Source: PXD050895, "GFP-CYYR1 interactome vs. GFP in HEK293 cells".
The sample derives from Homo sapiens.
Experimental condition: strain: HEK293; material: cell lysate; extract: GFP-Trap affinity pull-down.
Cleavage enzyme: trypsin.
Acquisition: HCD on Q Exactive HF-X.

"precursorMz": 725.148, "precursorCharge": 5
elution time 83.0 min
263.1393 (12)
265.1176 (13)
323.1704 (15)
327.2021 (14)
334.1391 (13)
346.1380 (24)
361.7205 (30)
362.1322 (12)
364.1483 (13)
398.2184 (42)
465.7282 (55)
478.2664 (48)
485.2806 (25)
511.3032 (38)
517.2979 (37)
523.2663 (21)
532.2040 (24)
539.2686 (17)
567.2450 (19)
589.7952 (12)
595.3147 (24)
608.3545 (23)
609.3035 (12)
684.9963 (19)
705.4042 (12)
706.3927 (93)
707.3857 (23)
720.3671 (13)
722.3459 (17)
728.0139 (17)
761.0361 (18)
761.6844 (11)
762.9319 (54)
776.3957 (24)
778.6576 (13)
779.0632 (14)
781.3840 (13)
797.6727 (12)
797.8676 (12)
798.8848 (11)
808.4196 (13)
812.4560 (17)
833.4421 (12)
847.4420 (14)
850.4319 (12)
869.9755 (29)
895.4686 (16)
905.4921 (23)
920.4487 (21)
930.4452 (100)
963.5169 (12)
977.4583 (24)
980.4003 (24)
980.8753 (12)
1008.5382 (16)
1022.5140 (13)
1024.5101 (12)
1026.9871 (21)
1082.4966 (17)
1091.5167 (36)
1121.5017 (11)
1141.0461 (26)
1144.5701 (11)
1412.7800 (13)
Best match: IFHLPPQEDTYVEVDLEHEWTIPSHMPFSK
Certainty: good
Other contenders: none close
Elemental formula: C168H241N39O49S | Theoretical neutral mass: 3620.7286 Da | Share of listed intensity explained: 40% | Protein: Multifunctional protein CAD (CAD, P27708) | Residues: 1739-1768 | Observed mass: 3620.704 Da | Stretches of unproven order: I1-H3, Q7-D9, D15-E17, H18-W20, T21-I22, P23-H25, P27-K30
Assigned peaks: 323.17 -> PPQ internal, 398.22 -> b3, 465.73 -> y8^2+, 478.27 -> y4, 511.30 -> b4, 539.27 -> b9^2+, 589.80 -> b10^2+, 608.35 -> b5, 609.30 -> y5, 685.00 -> y17^3+, 705.40 -> b6, 728.01 -> y18^3+, 761.04 -> y19^3+, 798.88 -> y13^2+, 930.45 -> y8, 977.46 -> y16^2+, 1026.99 -> y17^2+, 1082.50 -> y18-H2O^2+, 1091.52 -> y18^2+, 1141.05 -> y19^2+, 1144.57 -> y10